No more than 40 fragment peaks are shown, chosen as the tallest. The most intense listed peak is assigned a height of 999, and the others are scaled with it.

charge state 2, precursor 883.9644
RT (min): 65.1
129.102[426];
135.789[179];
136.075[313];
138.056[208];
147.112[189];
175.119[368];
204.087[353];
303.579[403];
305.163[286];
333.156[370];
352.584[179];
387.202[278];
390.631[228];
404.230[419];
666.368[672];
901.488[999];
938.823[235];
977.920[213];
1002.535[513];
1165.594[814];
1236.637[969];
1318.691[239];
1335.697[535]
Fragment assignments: 175.119 is y1 | 901.488 is y8 | 1002.535 is y9 | 1165.594 is y10 | 1236.637 is y11 | 1335.697 is y12 | 333.156 is b4 | 305.163 is y2-NH3 | 136.075 is Y immonium
Rank 1: AGGFVVAYTPTGNPIFR
Conf.: good, 90%
Bond coverage: 7 of 16 | Source protein: Exportin-5 (XPO5, A0A3Q1ME79) | Residues: 742-758 | Protein's organism: Bos taurus | Neutral mass: 1765.914 Da

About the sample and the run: Sample species: Bos taurus. Sample details: strain: German Holstein; material: kidney cortex and medulla; medium: total mixed ration, 15% crude protein. The protease used was trypsin. Tandem mass spectra were obtained on Q Exactive HF.